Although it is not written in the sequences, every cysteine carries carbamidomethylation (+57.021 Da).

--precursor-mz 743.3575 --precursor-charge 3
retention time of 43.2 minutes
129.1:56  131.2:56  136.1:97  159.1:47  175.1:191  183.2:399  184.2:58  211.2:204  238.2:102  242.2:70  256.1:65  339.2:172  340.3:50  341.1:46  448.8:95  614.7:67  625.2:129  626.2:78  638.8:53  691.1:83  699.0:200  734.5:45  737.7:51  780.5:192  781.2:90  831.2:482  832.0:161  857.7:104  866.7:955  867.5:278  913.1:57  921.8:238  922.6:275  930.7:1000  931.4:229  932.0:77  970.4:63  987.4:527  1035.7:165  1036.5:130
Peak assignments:
mz,ion
175.1,y1 +R
625.2,y5
448.8,y7++ +RD
699.0,y12++
780.5,y13++ +Y
831.2,y14++ +T
866.7,y15++ +A
930.7,y16++ +Q
987.4,y17++ +L
1035.7,y18++ +P
159.1,b2 +AS
256.1,b3 +P
238.2,b3-H2O
131.2,a2
921.8,y16-NH3++ or y16-H2O++
136.1,Imm-Y
Rank 1: ASPLQATYGQTVDRDSAYER (prob. 99%)
Modified residues: none
Elemental formula: C94H146N28O35
Monoisotopic mass: 2227.0505 Da
Precursor error: +0.1 ppm
Order taken from the database: A1-S2, G9-D13, R14-D15, S16-E19

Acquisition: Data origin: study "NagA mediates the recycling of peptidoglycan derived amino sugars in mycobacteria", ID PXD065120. Source organism: Mycolicibacterium smegmatis. The proteins were cleaved with trypsin. Analysis was carried out on Orbitrap Fusion. Low-resolution MS/MS; allow 0.5 m/z on fragment masses.